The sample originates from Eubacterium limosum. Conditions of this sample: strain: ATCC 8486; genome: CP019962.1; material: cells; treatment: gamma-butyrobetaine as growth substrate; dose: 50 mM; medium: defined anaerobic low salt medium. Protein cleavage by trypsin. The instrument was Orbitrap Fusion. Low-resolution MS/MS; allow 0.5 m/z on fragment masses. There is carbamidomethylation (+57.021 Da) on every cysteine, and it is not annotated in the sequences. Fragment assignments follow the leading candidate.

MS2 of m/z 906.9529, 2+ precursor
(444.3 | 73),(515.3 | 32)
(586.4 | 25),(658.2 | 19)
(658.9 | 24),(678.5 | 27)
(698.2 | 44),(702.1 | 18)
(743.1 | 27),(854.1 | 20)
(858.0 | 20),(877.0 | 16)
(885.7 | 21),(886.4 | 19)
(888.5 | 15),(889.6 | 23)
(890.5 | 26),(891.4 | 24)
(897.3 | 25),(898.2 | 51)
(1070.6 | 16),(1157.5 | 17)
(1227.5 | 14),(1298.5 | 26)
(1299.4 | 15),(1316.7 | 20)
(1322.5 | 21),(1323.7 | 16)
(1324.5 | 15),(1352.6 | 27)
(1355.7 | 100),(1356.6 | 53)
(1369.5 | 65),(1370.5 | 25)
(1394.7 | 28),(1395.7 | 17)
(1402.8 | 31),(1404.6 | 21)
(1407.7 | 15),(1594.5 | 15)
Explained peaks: 444.3 -> y4, 515.3 -> y5, 586.4 -> y6, 678.5 -> y13++, 743.1 -> y14++, 898.2 -> parent-H2O++, 1070.6 -> y10, 1157.5 -> y11, 1227.5 -> b12, 1298.5 -> b13, 1299.4 -> b13 iso1, 1352.6 -> b14-NH3, 1355.7 -> y13, 1356.6 -> y13 iso1, 1369.5 -> b14, 1370.5 -> b14 iso1
Putative IDs:
#1 AAADEPTSENLQAAPTVK: probable
Calculated mass: 1811.8901 Da
Precursor mass error: +0.6 ppm
Bonds covered: 7 of 17
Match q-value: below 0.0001
Protein match: Peptidase S8/S53 domain-containing protein (B2M23_05000, A0AAC9QSJ7)
Position in protein: 155-172
Order taken from the database: A1-D4, P6-T7, E9-Q12, P15-K18